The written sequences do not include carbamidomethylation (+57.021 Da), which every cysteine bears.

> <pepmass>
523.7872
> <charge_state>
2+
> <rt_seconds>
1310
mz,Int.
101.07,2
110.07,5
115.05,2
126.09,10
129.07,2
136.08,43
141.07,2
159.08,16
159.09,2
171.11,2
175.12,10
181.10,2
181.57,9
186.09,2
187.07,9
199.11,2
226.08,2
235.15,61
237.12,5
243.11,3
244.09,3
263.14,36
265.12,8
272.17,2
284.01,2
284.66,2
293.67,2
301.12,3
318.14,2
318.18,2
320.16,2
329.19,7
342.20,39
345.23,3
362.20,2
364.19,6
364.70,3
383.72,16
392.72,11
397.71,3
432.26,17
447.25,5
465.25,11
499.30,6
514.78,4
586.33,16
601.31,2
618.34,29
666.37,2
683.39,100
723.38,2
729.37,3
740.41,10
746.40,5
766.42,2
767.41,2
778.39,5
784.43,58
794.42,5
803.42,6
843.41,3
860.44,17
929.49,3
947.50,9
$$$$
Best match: VYTPSK(+42.01)GPR
Certainty: confident, 99%
Mods: acetylation on K6
Theoretical neutral mass: 1045.5556 Da
Mass error: +4.0 ppm
Matched intensity: 71%
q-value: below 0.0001
Protein: 3-isopropylmalate dehydratase (LEU1, P07264)
Position in protein: 2-10
Organism: Saccharomyces cerevisiae
Precursor neutral mass: 1045.560 Da
Fragment annotation: 175.12 is y1, 272.17 is y2, 329.19 is y3, 499.30 is y4, 586.33 is y5, 293.67 is y5++, 683.39 is y6, 342.20 is y6++, 784.43 is y7, 392.72 is y7++, 947.50 is y8, 263.14 is b2, 364.19 is b3, 284.66 is y5-H2O++, 766.42 is y7-H2O, 767.41 is y7-NH3, 383.72 is y7-H2O++, 929.49 is y8-H2O, 465.25 is y8-H2O++, 235.15 is a2, 514.78 is parent-H2O++, 171.11 is TP-CO internal, 181.10 is TP-H2O internal, 199.11 is TP internal, 237.12 is YT-CO internal, 265.12 is YT internal, 126.09 is Imm-K(ac)-NH3, 136.08 is Imm-Y

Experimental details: The material is from Saccharomyces cerevisiae. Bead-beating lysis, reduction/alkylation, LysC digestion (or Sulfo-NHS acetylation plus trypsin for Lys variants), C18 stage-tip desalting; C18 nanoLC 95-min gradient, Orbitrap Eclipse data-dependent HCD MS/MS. The sample: material: cells; medium: medium lacking leucine and uracil. Proteins were digested with trypsin. Data were collected with HCD fragmentation on Orbitrap Eclipse.